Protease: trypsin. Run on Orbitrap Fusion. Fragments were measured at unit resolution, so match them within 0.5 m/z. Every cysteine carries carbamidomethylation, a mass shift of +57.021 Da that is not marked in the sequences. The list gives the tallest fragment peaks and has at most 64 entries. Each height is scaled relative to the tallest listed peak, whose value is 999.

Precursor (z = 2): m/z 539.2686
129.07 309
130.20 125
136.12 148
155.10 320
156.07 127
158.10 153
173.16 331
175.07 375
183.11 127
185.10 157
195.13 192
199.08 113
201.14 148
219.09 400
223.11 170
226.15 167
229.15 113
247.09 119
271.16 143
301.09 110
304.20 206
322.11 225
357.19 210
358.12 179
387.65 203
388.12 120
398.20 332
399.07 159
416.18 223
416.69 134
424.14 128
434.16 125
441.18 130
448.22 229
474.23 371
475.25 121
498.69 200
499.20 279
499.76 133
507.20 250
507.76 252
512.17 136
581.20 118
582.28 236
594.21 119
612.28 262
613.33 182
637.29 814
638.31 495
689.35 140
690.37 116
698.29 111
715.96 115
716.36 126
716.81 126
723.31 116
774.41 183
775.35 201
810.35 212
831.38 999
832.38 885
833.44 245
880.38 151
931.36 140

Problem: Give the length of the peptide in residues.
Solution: The peptide has 8 residues.

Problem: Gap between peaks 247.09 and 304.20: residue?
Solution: The residue matching the gap of 57.11 is glycine (G), residue mass 57.02.

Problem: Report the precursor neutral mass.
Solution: A neutral mass of 1076.523 Da follows from (m/z − 1.00728) × 2.

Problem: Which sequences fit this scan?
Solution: M(+15.99)VGHYWLR
Confidence: firm, 99%

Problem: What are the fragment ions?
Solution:
| m/z | ion |
|---|---|
| 831.38 | y6 |
| 637.29 | y4 |
| 219.09 | a2 |
| 175.07 | y1 |
| 474.23 | y3 |
| 416.18 | y6 2+ |
| 304.20 | b3 |
| 387.65 | y5 2+ |
| 774.41 | y5 |
| 158.10 | y1-NH3 |
| 136.12 | Imm-Y |
| 271.16 | y2-NH3 |
| 441.18 | b4 |
| 475.25 | y3 isotope |
| 247.09 | b2 |
| 229.15 | b2-H2O |

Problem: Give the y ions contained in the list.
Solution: y1, y3, y4, y5 and y6.

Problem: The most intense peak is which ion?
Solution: The ion observed at m/z 831.38 is y6. It represents the last 6 residues (GHYWLR), charge 1+.

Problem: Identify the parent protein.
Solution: Glucose-6-phosphate isomerase (pgi, Q10XI2), residues 66 to 73.

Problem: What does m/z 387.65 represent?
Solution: Ion y5 2+ is the peak at m/z 387.65: the last 5 residues (HYWLR), charge 2+.